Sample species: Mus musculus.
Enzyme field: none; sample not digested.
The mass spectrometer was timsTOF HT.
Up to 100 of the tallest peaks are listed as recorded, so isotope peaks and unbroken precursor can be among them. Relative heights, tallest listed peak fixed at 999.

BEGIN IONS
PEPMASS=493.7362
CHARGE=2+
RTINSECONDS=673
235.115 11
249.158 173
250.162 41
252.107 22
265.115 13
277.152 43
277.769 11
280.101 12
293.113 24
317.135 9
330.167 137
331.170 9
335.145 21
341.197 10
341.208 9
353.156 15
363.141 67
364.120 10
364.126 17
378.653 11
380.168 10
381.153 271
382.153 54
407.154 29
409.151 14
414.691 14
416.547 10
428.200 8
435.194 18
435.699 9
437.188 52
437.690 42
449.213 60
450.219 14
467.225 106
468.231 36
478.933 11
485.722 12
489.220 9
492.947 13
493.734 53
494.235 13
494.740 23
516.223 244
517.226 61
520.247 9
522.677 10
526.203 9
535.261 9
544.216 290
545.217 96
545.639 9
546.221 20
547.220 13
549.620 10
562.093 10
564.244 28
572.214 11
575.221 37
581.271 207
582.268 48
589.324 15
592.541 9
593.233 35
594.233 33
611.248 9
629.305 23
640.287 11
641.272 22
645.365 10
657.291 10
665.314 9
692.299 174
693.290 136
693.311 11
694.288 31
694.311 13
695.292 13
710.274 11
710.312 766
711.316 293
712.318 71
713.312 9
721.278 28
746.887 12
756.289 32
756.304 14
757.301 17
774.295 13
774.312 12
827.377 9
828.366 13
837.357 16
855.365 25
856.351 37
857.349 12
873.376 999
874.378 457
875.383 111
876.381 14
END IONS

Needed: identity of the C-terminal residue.
V = valine.

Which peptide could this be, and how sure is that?
#1 IYENHPDV [99%]

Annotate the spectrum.
873.376 y7 | 710.312 y6 | 874.378 y7 13C | 711.316 y6 13C | 544.216 internal YENH | 381.153 internal ENH | 581.271 y5 | 692.299 y6-H2O | 249.158 a2 | 330.167 y3 | 693.290 y6-NH3 | 875.383 y7 13C2 | 467.225 y4 | 545.217 internal YENH 13C | 712.318 y6 13C2 | 363.141 internal ENH-H2O | 449.213 y4-H2O | 382.153 internal ENH 13C | 493.734 precursor 2+ | 437.188 y7 2+ | 277.152 b2 | 437.690 y7 2+ 13C | 250.162 a2 13C | 856.351 y7-NH3 | 468.231 y4 13C | 694.288 y6-NH3 13C | 407.154 internal YEN | 564.244 y5-NH3 | 855.365 y7-H2O | 293.113 internal YE | 546.221 internal YENH 13C2 | 435.194 b7 2+ | 450.219 y4-H2O 13C | 876.381 y7 13C3 | 695.292 y6-NH3 13C2 | 494.235 precursor 2+ 13C | 547.220 internal YENH 13C3 | 857.349 y7-NH3 13C | 435.699 b7 2+ 13C | 331.170 y3 13C | 520.247 b4

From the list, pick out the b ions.
b2, b4 and b7.

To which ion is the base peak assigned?
The signal at m/z 873.376 corresponds to y7, namely the last 7 residues (YENHPDV), charge 1+.

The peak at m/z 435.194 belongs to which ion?
The ion observed at m/z 435.194 is b7 2+. It represents the first 7 residues (IYENHPD), charge 2+.

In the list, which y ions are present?
y3, y4, y5, y6 and y7.